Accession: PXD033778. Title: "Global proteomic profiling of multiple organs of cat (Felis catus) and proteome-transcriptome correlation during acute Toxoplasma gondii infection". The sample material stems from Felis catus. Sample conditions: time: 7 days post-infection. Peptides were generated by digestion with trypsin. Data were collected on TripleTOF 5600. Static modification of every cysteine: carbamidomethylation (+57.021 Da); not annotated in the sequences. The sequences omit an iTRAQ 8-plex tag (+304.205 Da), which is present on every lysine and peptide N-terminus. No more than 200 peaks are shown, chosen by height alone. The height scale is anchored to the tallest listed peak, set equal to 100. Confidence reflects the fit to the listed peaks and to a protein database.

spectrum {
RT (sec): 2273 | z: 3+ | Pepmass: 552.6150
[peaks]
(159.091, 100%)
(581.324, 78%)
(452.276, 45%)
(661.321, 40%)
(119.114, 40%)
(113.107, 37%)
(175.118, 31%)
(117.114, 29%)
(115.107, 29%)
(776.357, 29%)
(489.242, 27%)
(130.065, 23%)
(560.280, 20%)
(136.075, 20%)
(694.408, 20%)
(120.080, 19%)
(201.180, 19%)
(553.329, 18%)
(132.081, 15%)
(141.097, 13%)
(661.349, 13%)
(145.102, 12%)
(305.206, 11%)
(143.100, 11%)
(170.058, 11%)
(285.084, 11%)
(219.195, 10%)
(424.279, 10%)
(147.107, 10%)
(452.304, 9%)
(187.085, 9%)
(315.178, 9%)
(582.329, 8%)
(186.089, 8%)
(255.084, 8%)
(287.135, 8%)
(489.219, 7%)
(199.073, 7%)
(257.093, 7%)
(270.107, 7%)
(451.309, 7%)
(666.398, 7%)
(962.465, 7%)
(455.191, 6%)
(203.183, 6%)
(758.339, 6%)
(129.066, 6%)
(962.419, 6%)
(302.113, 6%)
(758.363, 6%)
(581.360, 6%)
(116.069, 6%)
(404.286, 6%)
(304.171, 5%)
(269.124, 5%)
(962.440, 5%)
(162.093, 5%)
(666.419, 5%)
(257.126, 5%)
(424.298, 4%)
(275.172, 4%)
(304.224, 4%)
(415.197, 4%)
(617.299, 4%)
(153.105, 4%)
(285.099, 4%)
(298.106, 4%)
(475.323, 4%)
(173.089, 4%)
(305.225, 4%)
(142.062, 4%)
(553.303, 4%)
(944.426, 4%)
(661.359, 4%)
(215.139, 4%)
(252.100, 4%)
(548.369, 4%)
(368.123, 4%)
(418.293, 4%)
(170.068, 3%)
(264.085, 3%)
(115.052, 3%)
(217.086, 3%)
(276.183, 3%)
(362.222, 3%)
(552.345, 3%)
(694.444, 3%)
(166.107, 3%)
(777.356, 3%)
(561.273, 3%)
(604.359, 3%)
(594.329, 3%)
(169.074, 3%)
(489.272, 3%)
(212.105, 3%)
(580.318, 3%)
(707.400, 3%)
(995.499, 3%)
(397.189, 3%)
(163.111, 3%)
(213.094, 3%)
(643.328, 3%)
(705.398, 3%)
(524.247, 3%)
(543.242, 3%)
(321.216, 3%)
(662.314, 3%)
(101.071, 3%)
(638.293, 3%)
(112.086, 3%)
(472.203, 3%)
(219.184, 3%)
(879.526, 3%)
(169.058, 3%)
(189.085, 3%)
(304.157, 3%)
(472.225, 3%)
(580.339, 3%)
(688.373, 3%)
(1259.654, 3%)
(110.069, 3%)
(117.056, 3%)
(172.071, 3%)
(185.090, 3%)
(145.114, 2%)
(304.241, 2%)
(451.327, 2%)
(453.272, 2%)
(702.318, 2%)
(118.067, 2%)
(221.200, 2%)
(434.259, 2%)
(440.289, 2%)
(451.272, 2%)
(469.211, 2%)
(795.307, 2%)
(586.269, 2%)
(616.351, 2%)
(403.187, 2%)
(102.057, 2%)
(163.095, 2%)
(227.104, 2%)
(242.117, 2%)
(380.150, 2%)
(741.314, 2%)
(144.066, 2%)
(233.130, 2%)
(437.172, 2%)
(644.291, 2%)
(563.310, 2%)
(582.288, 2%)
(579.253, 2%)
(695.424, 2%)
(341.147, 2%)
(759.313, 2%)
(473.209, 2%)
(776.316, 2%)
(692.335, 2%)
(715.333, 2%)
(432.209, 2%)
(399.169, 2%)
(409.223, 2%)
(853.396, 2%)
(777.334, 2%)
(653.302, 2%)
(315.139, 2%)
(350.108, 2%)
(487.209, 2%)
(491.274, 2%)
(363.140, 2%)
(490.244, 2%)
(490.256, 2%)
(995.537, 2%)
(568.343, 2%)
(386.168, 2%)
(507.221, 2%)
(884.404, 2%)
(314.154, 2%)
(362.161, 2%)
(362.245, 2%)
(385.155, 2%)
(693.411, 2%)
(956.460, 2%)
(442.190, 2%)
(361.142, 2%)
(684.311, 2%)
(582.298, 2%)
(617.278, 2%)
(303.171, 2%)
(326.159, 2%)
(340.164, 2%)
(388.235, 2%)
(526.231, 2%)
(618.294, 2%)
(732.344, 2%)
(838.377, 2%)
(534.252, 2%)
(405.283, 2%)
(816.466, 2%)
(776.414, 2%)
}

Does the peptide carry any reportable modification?
No reportable modification.

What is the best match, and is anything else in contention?
FEIWDTAGQER
Est. probability: 0.99
Alternative assignments: none

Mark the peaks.
101.071 is immonium Q, 112.086 is immonium R-NH3, 113.107 is reporter, 115.107 is reporter, 117.114 is reporter, 119.114 is reporter, 129.066 is int AG, 159.091 is immonium W, 175.118 is y(1)+, 186.089 is int GQ, 257.126 is int AGQ, 287.135 is y(2)-NH3+, 302.113 is int WD, 304.157 is y(2)+, 386.168 is int AGQE, 415.197 is y(3)-NH3+, 424.279 is a(1)+, 452.276 is b(1)+, 489.242 is y(4)+, 490.244 is y(4)+ isotope, 543.242 is y(5)-NH3+, 560.280 is y(5)+, 563.310 is b(2)-H2O+, 581.324 is b(2)+, 643.328 is y(6)-H2O+, 644.291 is y(6)-NH3+, 661.321 is y(6)+, 666.419 is a(3)+, 694.408 is b(3)+, 758.339 is y(7)-H2O+, 759.313 is y(7)-NH3+, 776.357 is y(7)+, 777.356 is y(7)+ isotope, 944.426 is y(8)-H2O+, 962.440 is y(8)+, 995.499 is b(5)+

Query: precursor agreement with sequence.
The theoretical value, m/z 552.6159, yields a relative error of -1.6 ppm.

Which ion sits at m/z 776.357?
What appears at m/z 776.357 is y(7)+, namely the last 7 residues (DTAGQER), charge 1+.

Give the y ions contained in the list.
y1, y2, y4, y5, y6, y7 and y8.